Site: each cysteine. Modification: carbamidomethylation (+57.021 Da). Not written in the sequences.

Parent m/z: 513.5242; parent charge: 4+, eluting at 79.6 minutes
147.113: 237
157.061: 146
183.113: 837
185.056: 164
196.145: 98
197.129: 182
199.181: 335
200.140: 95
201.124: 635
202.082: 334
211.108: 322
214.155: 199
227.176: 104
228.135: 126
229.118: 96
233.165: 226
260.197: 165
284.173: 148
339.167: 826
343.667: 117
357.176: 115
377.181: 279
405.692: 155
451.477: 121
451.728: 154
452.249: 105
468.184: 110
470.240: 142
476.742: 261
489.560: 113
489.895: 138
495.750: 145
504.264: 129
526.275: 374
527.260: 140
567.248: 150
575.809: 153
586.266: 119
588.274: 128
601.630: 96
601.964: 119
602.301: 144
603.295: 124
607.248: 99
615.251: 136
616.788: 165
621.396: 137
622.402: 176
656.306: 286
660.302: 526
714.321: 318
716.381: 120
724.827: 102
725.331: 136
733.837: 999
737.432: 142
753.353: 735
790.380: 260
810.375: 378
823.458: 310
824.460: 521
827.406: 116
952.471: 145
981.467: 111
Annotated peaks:
952.471	y7
476.742	y7++
526.275	y8++ +V
575.809	y9++ +V
603.295	b5
716.381	b6 +L
586.266	b5-NH3
Candidates, best first: {"KICSNLNAVVFQDHHLR": "90%"}
Modified residues: only the fixed ones | Molecular formula: C89H143N29O25S | Theoretical neutral mass: 2050.0531 Da | Explained intensity: 9% | Backbone bonds with an ion: 5 of 16 | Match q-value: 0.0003 | Protein: Nucleolar protein 12 (NOP12, Q08208) | Location: 249-265 | Species: Saccharomyces cerevisiae | Order not shown by the fragments: K1-N5, N7-A8, F11-R17

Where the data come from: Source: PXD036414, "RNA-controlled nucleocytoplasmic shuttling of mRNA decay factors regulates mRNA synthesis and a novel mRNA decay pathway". The sample was prepared from Saccharomyces cerevisiae. The sample: treatment: anti-FLAG pull-down (bait Xrn1-FLAG); extract: SDS-PAGE in-gel tryptic digest. Proteins were proteolysed with trypsin. The measurements used Q Exactive as the mass spectrometer and HCD for fragmentation.